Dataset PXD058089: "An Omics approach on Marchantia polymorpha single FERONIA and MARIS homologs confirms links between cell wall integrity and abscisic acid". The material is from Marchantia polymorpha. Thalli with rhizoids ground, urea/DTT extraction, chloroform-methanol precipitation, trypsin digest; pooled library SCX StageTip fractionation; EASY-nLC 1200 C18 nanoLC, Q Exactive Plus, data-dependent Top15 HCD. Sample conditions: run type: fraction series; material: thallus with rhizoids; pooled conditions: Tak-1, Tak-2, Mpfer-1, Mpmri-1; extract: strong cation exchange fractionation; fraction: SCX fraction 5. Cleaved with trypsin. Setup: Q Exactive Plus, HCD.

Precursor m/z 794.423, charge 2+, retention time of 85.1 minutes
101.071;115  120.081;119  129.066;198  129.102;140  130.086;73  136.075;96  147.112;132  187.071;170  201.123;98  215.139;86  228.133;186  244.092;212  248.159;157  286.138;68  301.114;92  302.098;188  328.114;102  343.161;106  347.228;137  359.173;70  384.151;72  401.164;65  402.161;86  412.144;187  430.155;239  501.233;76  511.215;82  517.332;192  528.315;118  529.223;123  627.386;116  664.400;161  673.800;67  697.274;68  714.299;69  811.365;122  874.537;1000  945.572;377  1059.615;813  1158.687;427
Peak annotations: y1 +K 147.112, y2 +T 248.159, y3 +V 347.228, y5 +GL 517.332, y6 +F 664.400, y8 +PL 874.537, y9 +A 945.572, y10 +N 1059.615, y11 +V 1158.687, b2 +GA 129.066, b3 +N(+0.98) 244.092, b4 +G 301.114, b5 +E 430.155, b6 +V 529.223, b8 +NA 714.299, y1-18 129.102, y1-17 130.086, b5-18 412.144, b6-18 511.215, b8-17 697.274, a2 101.071, a5 402.161, internal AN(+0.98) 187.071, internal VT 201.123, internal GEV 286.138, internal N(+0.98)GE 302.098, internal EVN 343.161, internal N(+0.98)GEV 401.164, internal PLFGL 528.315, internal PLFGLV 627.386, immonium F 120.081
Call: GAN(+0.98)GEVNAPLFGLVTK [near certain, 98%]
Modified residues: deamidation on N3; Elemental formula: C71H114N18O23; Cleavages seen: 12 of 15; Order not fixed by the main ion series: G1-A2, P9-L10, G12-L13